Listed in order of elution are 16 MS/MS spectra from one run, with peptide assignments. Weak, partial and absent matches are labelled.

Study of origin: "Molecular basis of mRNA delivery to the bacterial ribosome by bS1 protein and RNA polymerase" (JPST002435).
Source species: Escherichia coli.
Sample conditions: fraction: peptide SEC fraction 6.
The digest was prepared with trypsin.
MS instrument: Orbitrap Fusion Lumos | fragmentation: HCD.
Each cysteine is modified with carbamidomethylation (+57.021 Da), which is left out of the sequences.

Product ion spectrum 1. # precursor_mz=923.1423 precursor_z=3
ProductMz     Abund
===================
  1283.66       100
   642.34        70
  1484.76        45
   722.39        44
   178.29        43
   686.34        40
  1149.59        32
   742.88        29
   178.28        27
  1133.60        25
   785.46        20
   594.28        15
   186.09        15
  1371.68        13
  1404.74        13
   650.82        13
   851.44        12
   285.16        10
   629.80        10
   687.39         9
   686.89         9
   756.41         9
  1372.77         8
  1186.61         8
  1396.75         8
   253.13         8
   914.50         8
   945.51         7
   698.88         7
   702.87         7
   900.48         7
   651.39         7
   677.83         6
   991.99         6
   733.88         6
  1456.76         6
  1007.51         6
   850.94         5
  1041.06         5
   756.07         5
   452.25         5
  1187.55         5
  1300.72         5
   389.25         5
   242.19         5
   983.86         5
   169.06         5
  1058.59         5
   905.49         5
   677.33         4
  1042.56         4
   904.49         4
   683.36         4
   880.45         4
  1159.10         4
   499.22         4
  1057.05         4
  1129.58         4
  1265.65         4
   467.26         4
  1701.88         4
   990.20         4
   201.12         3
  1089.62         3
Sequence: LGNTRPCTTADLALPGSQEPAEVTLR 0.90
Modified residues: only the fixed ones
Labelled peaks:
mz,ion
201.12,internal-VT
285.16,b3
389.25,y3
499.22,internal-PGSQE
594.28,b11++
642.34,y12++
650.82,b12++
677.33,b13-H2O++
677.83,b13-NH3++
686.34,b13++
698.88,y13++
733.88,b14-H2O++
742.88,b14++
785.46,y7
914.50,y8
991.99,b19++
1042.56,y9
1129.58,y10
1186.61,y11
1187.55,b11
1265.65,y12-H2O
1283.66,y12
1371.68,b13
1396.75,y13
1456.76,a14
1484.76,b14

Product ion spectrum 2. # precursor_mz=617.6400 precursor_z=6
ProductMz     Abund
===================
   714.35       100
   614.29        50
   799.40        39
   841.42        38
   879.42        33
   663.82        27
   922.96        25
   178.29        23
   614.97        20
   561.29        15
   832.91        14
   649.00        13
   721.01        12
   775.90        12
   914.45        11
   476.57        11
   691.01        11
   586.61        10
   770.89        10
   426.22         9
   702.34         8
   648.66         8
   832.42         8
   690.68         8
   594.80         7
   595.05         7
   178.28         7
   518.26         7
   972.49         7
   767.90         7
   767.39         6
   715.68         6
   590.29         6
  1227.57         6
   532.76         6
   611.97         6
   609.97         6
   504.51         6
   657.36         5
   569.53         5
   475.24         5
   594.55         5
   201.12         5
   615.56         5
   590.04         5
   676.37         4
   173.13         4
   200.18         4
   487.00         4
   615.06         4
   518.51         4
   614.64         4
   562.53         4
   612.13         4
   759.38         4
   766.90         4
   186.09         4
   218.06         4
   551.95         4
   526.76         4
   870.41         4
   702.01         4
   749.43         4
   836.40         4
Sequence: QKEEFKPIHAGEVGMYVCGITVYDLCHIGHGR 0.90
Modified residues: only the fixed ones
Labelled peaks:
mz,ion
173.13,internal-TV-CO
201.12,internal-TV
218.06,internal-CG
426.22,y4
475.24,y8++
476.57,y12+++
532.76,y9++
561.29,b15+++
586.61,y15+++
614.29,y10++
614.64,prec-H2O^6
648.66,b17+++
649.00,b17+++ isotope
663.82,y11++
676.37,y6
702.01,b18+++
702.34,b18+++ isotope
714.35,y12++
721.01,b19+++
766.90,b14-H2O++
767.39,b14-NH3++
767.90,b14-NH3++ isotope
770.89,y13++
775.90,b14++
799.40,y14++
832.42,b15-H2O++
832.91,b15-NH3++
836.40,y7
841.42,b15++
870.41,y15-H2O++
879.42,y15++
914.45,b16-NH3++
922.96,b16++
972.49,b17++
1227.57,y10

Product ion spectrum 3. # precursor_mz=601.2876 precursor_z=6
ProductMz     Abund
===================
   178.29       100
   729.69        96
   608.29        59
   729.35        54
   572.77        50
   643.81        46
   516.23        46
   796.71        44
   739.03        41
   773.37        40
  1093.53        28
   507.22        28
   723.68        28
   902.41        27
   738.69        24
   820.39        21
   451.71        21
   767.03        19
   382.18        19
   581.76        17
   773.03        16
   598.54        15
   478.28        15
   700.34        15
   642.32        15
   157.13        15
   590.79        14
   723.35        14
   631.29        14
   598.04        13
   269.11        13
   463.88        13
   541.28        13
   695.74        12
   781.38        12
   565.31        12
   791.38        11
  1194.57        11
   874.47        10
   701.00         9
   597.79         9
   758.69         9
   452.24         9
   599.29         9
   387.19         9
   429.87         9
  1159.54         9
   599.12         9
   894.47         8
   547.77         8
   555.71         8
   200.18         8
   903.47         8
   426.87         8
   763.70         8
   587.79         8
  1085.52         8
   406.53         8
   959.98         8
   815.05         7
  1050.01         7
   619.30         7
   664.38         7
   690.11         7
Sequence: MHQFDKVEM(+15.99)VQIVRPEDSMAALEEMTGHAEK 0.95
Modified residues: oxidation on M9
Labelled peaks:
mz,ion
269.11,b2
382.18,y10+++
387.19,y7++
451.71,y8++
463.88,b11+++
507.22,y9-H2O++
516.23,y9++
541.28,y5
572.77,y10++
581.76,b9++
599.29,y11-H2O++
608.29,y11++
631.29,b10++
642.32,y6
643.81,y12++
700.34,b17+++
701.00,y19+++
729.35,b18+++
729.69,b18+++ isotope
738.69,y20+++
739.03,y20+++ isotope
773.03,b19+++
773.37,y7
781.38,y21+++
796.71,b20+++
820.39,b21+++
902.41,y8
1050.01,b17++
1093.53,b18++
1194.57,b20++

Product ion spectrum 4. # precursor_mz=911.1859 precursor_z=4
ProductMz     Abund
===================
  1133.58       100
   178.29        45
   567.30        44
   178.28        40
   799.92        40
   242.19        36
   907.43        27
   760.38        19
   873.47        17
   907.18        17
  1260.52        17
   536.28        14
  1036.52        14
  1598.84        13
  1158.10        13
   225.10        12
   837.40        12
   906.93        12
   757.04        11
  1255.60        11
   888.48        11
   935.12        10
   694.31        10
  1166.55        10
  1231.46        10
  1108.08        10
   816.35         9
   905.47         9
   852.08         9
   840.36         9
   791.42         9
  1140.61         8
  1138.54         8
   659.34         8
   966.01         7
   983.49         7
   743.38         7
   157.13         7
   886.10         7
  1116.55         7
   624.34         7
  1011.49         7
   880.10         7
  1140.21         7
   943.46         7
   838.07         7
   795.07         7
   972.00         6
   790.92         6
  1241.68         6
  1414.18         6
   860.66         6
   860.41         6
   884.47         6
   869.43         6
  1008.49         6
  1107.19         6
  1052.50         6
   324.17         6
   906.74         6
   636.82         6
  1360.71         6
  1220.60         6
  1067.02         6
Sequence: SHVEEAYPGDILGLHNHGTIQIGDTFTQGEM(+15.99)MK 0.30 or SHVEEAYPGDILGLHNHGTIQIGDTFTQGEMM(+15.99)K 0.30
The site of the modification is ambiguous.
Labelled peaks (first sequence):
mz,ion
225.10,b2
324.17,b3
757.04,b21+++
816.35,b7
840.36,y7
852.08,b24+++
906.93,prec-NH3++++
907.18,prec-NH3++++ isotope
907.43,prec-NH3++++ 2nd isotope
1260.52,y11

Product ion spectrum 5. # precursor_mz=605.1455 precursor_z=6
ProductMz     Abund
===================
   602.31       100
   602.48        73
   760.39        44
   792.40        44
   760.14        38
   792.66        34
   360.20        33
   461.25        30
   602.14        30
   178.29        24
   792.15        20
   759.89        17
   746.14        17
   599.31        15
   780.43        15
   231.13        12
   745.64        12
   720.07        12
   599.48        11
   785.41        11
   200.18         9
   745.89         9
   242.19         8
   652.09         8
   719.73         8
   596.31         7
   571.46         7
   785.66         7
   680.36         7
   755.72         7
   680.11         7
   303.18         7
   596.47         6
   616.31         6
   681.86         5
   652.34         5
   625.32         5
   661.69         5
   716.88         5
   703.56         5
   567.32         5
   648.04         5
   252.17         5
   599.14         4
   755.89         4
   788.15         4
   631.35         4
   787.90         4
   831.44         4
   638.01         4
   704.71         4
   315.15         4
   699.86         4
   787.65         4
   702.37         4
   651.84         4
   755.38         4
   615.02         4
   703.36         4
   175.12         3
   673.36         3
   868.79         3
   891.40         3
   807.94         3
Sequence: LAHQERPTAGSTLWLHLAENQLHLFDGETGQR 0.90
Modified residues: none
Labelled peaks:
mz,ion
175.12,y1
231.13,y4++
303.18,y2
315.15,y6-H2O++
360.20,y3
461.25,y4
602.14,prec-H2O^6
602.31,prec-NH3^6
602.48,prec-NH3^6 isotope
616.31,b12-H2O++
625.32,b12++
638.01,b17+++
661.69,b18+++
681.86,b13++
704.71,b19+++
755.38,y19+++
755.72,y19+++ isotope
785.41,b21+++
831.44,b15++
868.79,b23+++
891.40,y8-H2O

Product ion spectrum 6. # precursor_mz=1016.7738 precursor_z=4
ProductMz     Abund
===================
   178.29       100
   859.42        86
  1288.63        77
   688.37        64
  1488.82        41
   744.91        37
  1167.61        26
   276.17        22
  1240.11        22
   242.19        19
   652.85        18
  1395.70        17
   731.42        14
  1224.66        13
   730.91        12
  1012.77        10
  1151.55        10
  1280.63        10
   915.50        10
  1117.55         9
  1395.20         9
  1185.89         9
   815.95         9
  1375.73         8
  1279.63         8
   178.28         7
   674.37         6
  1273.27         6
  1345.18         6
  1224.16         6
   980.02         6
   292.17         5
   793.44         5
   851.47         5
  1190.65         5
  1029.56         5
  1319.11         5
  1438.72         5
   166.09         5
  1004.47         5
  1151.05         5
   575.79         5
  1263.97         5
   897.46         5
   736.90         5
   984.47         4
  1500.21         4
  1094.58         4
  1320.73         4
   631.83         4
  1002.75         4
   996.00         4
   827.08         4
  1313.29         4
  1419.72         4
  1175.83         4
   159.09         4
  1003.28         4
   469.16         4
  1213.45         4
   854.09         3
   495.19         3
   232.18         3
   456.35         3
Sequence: LLWLNHHYINALPPEYVATHLQWHIEQENIDTR 0.90
Modified residues: none
Labelled peaks:
mz,ion
159.09,immonium W
276.17,y2
652.85,b10++
688.37,b11++
744.91,b12++
793.44,b13++
827.08,y20+++
859.42,y21+++
996.00,y16++
1004.47,y8
1117.55,y9
1190.65,b9
1240.11,y20++
1279.63,y21-H2O++
1288.63,y21++
1345.18,y22++
1375.73,b11
1488.82,b12

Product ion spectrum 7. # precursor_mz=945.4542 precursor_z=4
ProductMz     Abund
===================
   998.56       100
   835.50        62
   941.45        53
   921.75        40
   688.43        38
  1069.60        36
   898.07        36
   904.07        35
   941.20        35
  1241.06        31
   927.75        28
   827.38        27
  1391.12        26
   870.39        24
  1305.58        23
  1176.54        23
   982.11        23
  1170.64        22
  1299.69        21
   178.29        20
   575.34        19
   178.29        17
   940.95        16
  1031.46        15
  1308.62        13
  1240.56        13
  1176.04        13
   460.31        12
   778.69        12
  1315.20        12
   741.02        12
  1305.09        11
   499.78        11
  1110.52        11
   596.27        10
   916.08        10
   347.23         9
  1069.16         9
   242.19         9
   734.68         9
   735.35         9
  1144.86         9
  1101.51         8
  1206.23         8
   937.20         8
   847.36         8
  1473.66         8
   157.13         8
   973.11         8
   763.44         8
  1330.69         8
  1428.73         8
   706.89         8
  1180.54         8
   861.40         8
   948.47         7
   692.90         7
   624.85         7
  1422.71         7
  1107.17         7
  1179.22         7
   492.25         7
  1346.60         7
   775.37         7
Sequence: KINTDCDKTDGFVITHGTDTMEETAYFLDLTVK 0.90
Modified residues: only the fixed ones
Labelled peaks:
mz,ion
242.19,b2
347.23,y3
460.31,y4
499.78,y8++
575.34,y5
596.27,b10++
688.43,y6
827.38,b22+++
835.50,y7
847.36,b7
870.39,b23+++
904.07,b24+++
927.75,b25+++
940.95,prec-H2O++++
941.20,prec-NH3++++
941.45,prec-NH3++++ isotope
982.11,b26+++
998.56,y8
1069.60,y9
1101.51,b20-H2O++
1107.17,b29+++
1110.52,b20++
1144.86,b30+++
1170.64,y10
1176.04,b21++
1176.54,b21++ isotope
1240.56,b22++
1241.06,b22++ isotope
1299.69,y11
1305.09,b23++
1305.58,b23++ isotope
1346.60,b24-H2O++
1391.12,b25++
1428.73,y12

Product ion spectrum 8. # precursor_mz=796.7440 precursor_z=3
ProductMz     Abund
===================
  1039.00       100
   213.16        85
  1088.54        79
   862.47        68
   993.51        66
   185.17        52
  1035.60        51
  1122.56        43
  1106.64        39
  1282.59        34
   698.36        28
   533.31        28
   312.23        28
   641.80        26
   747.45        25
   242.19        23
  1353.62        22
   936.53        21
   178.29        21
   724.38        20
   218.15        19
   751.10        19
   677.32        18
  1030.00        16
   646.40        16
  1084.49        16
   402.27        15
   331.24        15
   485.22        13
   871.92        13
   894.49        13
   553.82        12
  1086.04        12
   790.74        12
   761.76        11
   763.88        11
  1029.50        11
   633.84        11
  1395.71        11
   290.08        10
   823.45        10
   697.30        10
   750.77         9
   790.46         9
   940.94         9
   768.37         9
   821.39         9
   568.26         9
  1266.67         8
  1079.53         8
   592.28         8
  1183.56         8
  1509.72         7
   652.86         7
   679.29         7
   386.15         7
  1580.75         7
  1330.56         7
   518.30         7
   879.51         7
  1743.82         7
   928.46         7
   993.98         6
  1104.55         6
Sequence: VIVPVHYAGVACEMDTIMALAK 0.99
Modified residues: only the fixed ones
Labelled peaks:
mz,ion
185.17,a2
213.16,b2
218.15,y2
290.08,internal-CE
312.23,b3
331.24,y3
402.27,y4
518.30,b10++
533.31,y5
553.82,b11++
633.84,b12++
641.80,y11++
646.40,y6
677.32,y12++
698.36,b13++
747.45,y7
763.88,b14++
790.46,b7-H2O
790.74,prec-H2O+++
821.39,b15++
862.47,y8
871.92,b16++
879.51,b8
928.46,b17++
936.53,b9
940.94,y17++
993.51,y9
993.98,b18++
1029.50,b19++
1030.00,y19-H2O++
1035.60,b10
1039.00,y19++
1079.53,y20-H2O++
1086.04,b20++
1088.54,y20++
1104.55,y10-H2O
1106.64,b11
1122.56,y10
1266.67,b12
1282.59,y11
1353.62,y12
1395.71,b13
1509.72,y14
1580.75,y15
1743.82,y16

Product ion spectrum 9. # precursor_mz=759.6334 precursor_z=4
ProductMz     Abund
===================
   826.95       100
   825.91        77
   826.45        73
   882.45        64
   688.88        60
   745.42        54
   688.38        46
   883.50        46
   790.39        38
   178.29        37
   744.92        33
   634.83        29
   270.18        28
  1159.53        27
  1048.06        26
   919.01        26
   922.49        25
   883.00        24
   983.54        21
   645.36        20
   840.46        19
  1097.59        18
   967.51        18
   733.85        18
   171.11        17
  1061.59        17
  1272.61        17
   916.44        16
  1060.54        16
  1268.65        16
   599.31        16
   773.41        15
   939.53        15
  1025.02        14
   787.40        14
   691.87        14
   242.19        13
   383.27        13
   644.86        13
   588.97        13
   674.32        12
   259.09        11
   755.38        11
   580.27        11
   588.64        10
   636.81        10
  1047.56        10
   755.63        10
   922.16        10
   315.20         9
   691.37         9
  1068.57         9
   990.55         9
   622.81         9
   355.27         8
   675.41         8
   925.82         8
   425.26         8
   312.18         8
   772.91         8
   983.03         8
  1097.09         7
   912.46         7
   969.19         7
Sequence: DGKPFELEADGLLAICIQHEMDHLVGK 0.90
Modified residues: only the fixed ones
Labelled peaks:
mz,ion
580.27,b11++
588.64,y15+++
588.97,y15+++ isotope
636.81,b12++
674.32,b6
733.85,y12++
755.38,prec-NH3++++
755.63,prec-NH3++++ isotope
787.40,b7
790.39,y13++
825.91,y14++
882.45,y15++
912.46,y24+++
916.44,b8
967.51,y17++
1025.02,y18++
1060.54,y19++
1159.53,b11
1272.61,b12
Probably mixed in: VAVIGGGNTAVEEALYLSNIASEVHLIHR (4+, m/z 758.91): b2 171.11, b3 270.18, y2 312.18, b4 383.27, y3 425.26, y5 675.41, b10 840.46, b11 939.53, y8 990.55, y9 1061.59, b12 1068.57, b14 1268.65

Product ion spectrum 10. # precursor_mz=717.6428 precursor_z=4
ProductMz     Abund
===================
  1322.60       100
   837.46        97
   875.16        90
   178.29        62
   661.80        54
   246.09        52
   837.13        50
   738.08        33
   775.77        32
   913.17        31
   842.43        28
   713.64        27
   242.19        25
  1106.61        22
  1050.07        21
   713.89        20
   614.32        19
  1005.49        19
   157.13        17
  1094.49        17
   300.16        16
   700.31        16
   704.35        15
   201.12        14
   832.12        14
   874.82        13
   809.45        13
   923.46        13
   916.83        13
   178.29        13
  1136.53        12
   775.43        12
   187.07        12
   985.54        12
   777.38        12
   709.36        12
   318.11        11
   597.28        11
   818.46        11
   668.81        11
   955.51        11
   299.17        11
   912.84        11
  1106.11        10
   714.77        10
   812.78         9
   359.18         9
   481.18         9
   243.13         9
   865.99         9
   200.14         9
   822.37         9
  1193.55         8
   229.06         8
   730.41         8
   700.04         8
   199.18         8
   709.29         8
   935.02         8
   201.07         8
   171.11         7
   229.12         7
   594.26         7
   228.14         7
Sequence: MNIGQILETHLGMAAKGIGDKINAMLK 0.90
Modified residues: none
Labelled peaks:
mz,ion
229.06,b2-NH3
242.19,y2-H2O
246.09,b2
359.18,b3
700.04,y20+++
775.43,y22+++
775.77,y22+++ isotope
809.45,y16++
837.13,y24+++
837.46,y24+++ isotope
865.99,y17++
874.82,y25+++
912.84,y26+++
913.17,y26+++ isotope
1106.11,y21++
1106.61,y21++ isotope

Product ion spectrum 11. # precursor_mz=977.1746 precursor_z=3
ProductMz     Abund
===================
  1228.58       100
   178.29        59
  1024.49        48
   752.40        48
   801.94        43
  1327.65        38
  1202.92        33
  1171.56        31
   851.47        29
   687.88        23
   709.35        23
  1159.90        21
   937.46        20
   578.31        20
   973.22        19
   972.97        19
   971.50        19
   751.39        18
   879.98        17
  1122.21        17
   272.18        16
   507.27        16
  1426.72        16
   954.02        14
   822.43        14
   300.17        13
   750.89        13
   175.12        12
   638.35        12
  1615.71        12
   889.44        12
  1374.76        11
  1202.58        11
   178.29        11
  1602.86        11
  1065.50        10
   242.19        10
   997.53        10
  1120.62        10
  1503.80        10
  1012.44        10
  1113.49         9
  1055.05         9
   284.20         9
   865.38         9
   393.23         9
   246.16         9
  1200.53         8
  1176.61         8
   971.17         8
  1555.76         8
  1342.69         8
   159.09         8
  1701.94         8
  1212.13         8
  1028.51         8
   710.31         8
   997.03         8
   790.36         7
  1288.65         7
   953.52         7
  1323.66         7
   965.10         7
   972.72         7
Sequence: VALAQQATAHLGNVEVVGFSDLMANFAR 0.99
Modified residues: none
Labelled peaks:
mz,ion
175.12,y1
246.16,y2
284.20,b3
393.23,y3
507.27,y4
578.31,y5
638.35,b13++
687.88,b14++
709.35,y6
752.40,b15++
801.94,b16++
822.43,y7
851.47,b17++
879.98,b18++
937.46,y8
953.52,b19++
954.02,b19++ isotope
971.17,prec-H2O+++
971.50,prec-NH3+++
997.03,b20++
997.53,b20++ isotope
1024.49,y9
1171.56,y10
1176.61,b23++
1212.13,b24++
1228.58,y11
1323.66,y25++
1327.65,y12
1342.69,b26++
1374.76,b14
1426.72,y13
1503.80,b15
1555.76,y14
1602.86,b16
1701.94,b17

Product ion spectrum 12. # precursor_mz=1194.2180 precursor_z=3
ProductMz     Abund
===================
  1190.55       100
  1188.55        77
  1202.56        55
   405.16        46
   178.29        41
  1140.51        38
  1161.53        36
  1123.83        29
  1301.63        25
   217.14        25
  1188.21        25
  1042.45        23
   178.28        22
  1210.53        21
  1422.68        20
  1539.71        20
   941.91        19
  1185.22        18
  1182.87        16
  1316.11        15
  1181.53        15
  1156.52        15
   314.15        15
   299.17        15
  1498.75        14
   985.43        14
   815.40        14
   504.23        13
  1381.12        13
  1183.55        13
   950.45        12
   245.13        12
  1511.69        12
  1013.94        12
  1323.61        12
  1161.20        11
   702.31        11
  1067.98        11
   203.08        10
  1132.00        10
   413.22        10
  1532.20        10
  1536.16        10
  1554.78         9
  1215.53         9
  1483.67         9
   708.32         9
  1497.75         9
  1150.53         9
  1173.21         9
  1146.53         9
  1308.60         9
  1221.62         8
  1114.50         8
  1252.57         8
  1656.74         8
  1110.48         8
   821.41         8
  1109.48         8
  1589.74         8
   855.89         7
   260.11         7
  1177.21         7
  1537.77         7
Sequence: EIECAVLGNDNPQASTCGEIVLTSDFYAYDTK 0.90
Modified residues: only the fixed ones
Labelled peaks:
mz,ion
702.31,b6
815.40,b7
1109.48,y9
1110.48,y9 isotope
1183.55,y21++
1188.21,prec-H2O+++
1188.55,prec-H2O+++ isotope
1210.53,y10
1215.53,b11
1323.61,y11
1422.68,y12
1511.69,b14

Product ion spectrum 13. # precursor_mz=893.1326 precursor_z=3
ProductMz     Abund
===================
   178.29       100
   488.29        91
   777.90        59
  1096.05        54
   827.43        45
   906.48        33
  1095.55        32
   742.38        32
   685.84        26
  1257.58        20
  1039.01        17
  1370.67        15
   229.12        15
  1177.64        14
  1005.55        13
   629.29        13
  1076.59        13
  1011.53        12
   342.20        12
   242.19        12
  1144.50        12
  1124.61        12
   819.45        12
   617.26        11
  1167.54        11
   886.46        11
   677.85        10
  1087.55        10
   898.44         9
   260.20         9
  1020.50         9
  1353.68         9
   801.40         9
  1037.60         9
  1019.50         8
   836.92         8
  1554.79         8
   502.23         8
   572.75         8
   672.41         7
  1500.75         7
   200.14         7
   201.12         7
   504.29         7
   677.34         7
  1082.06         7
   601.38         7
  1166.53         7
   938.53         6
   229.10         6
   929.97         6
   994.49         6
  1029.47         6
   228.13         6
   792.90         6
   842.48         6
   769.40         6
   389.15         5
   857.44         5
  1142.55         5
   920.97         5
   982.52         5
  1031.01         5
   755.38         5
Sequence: NLGFSHLEIINDFTAVSM(+15.99)AIPMLK 0.99
Modified residues: oxidation on M18
Labelled peaks:
mz,ion
200.14,a2
228.13,b2
229.10,internal-PM
242.19,y2-H2O
260.20,y2
488.29,y4
502.23,b5-NH3
601.38,y5
672.41,y6
677.34,b12++
677.85,b12++ isotope
769.40,b7
801.40,b14++
819.45,y7
836.92,b15++
842.48,y8-CH4SO
886.46,b16++
898.44,b8
906.48,y8
920.97,b17-H2O++
929.97,b17++
1005.55,y9
1011.53,b9
1039.01,b19++
1076.59,y10
1095.55,b20++
1096.05,b20++ isotope
1124.61,b10
1177.64,y11
1353.68,b12
1500.75,b13

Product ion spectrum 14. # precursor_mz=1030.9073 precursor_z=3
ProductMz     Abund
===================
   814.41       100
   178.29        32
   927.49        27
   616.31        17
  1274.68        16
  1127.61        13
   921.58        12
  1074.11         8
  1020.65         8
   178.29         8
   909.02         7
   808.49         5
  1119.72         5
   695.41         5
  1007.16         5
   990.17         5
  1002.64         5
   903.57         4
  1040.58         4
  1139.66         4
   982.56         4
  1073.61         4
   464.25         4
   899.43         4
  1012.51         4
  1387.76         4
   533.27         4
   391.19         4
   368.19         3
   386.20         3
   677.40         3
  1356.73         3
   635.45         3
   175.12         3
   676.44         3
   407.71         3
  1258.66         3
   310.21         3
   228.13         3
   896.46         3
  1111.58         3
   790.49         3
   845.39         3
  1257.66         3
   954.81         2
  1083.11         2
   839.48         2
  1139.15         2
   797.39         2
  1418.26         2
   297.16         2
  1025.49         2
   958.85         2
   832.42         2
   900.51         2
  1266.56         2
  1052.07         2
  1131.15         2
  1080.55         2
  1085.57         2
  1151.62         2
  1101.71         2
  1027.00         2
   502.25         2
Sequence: QVSAPLVLIVVNNNGGQIFSLLPTPQSER 0.99
Modified residues: none
Labelled peaks:
mz,ion
175.12,y1
228.13,b2
297.16,b3-H2O
310.21,internal-PLV
368.19,b4-H2O
386.20,b4
391.19,y3
407.71,y7++
464.25,y8++
616.31,y5
635.45,internal-PLVLIV
677.40,b7-H2O
695.41,b7
790.49,b8-H2O
808.49,b8
814.41,y7
903.57,b9-H2O
921.58,b9
927.49,y8
1002.64,b10-H2O
1020.65,b10
1040.58,y9
1085.57,y20++
1101.71,b11-H2O
1119.72,b11
1127.61,y10
1257.66,y11-NH3
1258.66,y11-NH3 isotope
1274.68,y11
1387.76,y12

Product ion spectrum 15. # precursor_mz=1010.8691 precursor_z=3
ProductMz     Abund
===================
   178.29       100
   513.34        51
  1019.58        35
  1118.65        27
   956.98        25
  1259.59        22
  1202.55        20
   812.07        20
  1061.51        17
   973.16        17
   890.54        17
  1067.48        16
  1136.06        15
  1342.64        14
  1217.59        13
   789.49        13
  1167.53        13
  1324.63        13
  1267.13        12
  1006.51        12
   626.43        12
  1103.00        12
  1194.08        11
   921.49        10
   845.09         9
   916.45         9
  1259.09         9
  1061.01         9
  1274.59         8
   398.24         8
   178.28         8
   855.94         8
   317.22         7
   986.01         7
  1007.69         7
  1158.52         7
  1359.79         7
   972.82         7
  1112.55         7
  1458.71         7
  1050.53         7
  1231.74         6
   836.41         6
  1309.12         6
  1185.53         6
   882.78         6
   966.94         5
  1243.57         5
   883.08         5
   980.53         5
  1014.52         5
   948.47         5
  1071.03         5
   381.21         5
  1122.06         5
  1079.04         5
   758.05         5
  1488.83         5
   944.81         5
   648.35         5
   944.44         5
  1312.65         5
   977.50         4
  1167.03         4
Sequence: QVAVSGWQENSGVSLEQLVETYLPVGLK 0.90
Modified residues: none
Labelled peaks:
mz,ion
317.22,y3
381.21,b4-NH3
398.24,b4
513.34,y5
626.43,y6
789.49,y7
890.54,y8
1019.58,y9
1118.65,y10
1231.74,y11
1243.57,b12
1324.63,b13-H2O
1342.64,b13
1359.79,y12
1488.83,y13

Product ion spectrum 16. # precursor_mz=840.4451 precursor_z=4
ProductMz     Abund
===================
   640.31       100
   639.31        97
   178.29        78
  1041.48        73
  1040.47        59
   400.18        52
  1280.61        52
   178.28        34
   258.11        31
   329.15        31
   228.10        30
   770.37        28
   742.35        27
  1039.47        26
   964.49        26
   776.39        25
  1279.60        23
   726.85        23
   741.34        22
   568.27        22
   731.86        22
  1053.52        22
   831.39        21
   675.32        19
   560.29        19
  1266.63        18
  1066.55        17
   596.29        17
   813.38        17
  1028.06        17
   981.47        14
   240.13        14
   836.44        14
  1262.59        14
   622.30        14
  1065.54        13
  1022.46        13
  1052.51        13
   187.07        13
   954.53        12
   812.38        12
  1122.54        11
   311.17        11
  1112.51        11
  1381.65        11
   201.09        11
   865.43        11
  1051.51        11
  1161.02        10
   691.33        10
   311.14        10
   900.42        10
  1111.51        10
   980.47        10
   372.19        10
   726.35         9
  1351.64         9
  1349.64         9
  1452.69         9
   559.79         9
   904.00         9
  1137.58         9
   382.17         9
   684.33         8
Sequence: WLETHPMPQALFTTSFALLQGVMDVTLRR 0.60
Labelled peaks:
mz,ion
596.29,b10++
904.00,y16++
954.53,y17++
1028.06,y18++